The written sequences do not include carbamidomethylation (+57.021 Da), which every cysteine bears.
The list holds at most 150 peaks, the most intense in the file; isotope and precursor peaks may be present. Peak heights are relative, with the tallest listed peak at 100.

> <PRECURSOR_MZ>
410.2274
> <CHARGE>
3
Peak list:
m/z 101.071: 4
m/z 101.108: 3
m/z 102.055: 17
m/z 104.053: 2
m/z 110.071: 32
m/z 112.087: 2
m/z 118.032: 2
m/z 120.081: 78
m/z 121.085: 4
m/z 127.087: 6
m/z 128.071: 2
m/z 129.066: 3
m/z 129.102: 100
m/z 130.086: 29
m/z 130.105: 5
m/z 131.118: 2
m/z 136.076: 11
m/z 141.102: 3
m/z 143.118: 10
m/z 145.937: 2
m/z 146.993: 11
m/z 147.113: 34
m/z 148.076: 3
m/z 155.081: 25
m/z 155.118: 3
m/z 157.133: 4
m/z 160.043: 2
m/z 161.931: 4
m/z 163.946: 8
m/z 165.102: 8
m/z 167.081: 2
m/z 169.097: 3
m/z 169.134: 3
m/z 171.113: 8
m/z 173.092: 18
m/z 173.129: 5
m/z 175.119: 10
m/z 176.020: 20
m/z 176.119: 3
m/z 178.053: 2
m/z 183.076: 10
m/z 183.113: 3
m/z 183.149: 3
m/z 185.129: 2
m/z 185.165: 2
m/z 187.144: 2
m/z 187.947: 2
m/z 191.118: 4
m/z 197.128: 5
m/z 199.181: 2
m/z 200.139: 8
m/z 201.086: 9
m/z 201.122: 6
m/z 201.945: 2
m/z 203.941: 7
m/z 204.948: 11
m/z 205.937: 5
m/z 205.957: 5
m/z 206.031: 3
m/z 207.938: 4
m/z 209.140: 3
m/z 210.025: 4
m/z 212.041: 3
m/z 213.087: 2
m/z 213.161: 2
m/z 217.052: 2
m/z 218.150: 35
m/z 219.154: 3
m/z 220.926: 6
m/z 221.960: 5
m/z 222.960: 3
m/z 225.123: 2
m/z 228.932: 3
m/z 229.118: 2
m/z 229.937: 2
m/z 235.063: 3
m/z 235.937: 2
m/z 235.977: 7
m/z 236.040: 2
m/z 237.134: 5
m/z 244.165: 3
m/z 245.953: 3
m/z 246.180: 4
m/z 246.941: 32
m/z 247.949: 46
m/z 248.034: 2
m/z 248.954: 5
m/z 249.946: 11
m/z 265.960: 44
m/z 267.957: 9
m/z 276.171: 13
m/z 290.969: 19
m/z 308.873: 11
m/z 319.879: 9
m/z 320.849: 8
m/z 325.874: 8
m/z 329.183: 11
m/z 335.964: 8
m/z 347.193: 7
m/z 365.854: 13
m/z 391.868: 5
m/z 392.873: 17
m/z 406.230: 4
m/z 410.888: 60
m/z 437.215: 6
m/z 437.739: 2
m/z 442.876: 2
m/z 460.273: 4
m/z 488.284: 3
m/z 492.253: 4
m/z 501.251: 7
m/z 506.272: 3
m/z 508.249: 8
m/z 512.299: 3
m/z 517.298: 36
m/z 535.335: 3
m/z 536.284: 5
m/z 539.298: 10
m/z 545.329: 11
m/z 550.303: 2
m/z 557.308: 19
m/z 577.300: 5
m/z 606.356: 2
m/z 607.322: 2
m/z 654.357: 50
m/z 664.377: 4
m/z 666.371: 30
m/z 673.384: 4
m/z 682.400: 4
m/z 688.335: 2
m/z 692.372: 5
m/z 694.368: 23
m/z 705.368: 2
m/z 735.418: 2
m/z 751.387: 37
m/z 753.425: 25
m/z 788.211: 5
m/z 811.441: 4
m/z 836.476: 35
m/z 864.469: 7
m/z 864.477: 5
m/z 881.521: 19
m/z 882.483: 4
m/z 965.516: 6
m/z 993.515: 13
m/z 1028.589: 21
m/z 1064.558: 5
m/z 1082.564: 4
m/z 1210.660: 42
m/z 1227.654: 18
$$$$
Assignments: 147.113 -> y1 +K | 218.150 -> y2 +A | 347.193 -> y3 +E | 460.273 -> y4 +I | 517.298 -> y5 +G | 654.357 -> y6 +H | 753.425 -> y7 +V | 881.521 -> y8 +K | 1028.589 -> y9 +F | 201.086 -> b2 +EA | 882.483 -> b8 | 506.272 -> b9(2+) +E | 1082.564 -> b10 +A | 129.102 -> y1-H2O | 130.086 -> y1-NH3 | 200.139 -> y2-H2O | 201.122 -> y2-NH3 | 329.183 -> y3-H2O | 735.418 -> y7-H2O | 183.076 -> b2-H2O | 557.308 -> b5-H2O | 694.368 -> b6-H2O | 751.387 -> b7-H2O | 864.469 -> b8-H2O | 993.515 -> b9-H2O | 1064.558 -> b10-H2O | 102.055 -> a1 | 173.092 -> a2 | 143.118 -> int(GI-CO) | 171.113 -> int(GI) | 209.140 -> int(VH-CO) | 237.134 -> int(VH) | 276.171 -> int(FK) | 437.215 -> int(HGIE) | 512.299 -> int(FKVH) | 101.108 -> imm(K) | 110.071 -> imm(H) | 120.081 -> imm(F) | 121.085 -> imm(F) 13C | 130.105 -> y1-H2O 13C | 219.154 -> y2 13C
Plausible peptides:
  EAFKVHGIEAK: 0.99
PTMs: none
Formula: C56H89N15O16
Mass error: -0.7 ppm
Explained intensity: 47%
Neutral mass: 1227.660 Da
Residues the ladder does not order: E1-A2

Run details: Digestion of the proteins employed trypsin. Note that fragments of known charge are reported as if singly charged.